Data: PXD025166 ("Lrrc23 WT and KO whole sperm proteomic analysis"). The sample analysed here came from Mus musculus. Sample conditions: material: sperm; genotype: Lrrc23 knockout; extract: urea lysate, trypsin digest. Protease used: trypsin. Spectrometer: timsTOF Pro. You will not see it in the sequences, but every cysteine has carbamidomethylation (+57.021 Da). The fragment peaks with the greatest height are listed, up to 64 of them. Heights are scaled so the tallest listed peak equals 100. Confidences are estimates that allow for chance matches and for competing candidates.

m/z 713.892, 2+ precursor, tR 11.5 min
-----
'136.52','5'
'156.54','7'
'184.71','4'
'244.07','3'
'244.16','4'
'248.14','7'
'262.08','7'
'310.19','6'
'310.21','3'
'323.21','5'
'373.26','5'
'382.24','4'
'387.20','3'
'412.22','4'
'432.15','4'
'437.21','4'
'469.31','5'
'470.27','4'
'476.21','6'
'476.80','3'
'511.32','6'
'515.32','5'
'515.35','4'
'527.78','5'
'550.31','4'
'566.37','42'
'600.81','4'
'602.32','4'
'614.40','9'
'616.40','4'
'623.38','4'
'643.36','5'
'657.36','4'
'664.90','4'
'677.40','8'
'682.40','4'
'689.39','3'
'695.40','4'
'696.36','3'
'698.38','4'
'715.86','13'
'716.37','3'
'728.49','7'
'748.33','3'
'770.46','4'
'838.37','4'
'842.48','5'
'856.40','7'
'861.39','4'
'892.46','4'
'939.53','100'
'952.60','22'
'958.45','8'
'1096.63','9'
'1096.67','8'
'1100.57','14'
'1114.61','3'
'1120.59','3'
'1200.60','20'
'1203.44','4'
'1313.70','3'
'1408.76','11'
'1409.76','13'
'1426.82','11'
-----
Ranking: {"ILTCPFEPPKPK": "almost certain"}
Molecular formula: C67H107N15O17S | Calculated mass: 1425.7690 Da | Matched intensity: 44% | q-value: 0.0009 | Protein match: T-complex protein 1 subunit epsilon (Cct5, P80316) | Location: 250-261 | Taxon: Mus musculus | Neutral mass: 1425.769 Da | Peptide ends: one end was not made by the enzyme | Order taken from the database: T3-C4, P9-K10, P11-K12
Fragment assignments: 939.53 = y8; 566.37 = y5; 1200.60 = y10; 677.40 = y6-H2O; 262.08 = internal-TC; 469.31 = y4; 842.48 = y7; 323.21 = internal-PPK; 600.81 = y10++; 695.40 = y6; 470.27 = y8++; 657.36 = y11++; 244.16 = y2; 1313.70 = y11; 310.21 = b3-H2O; 244.07 = internal-TC-H2O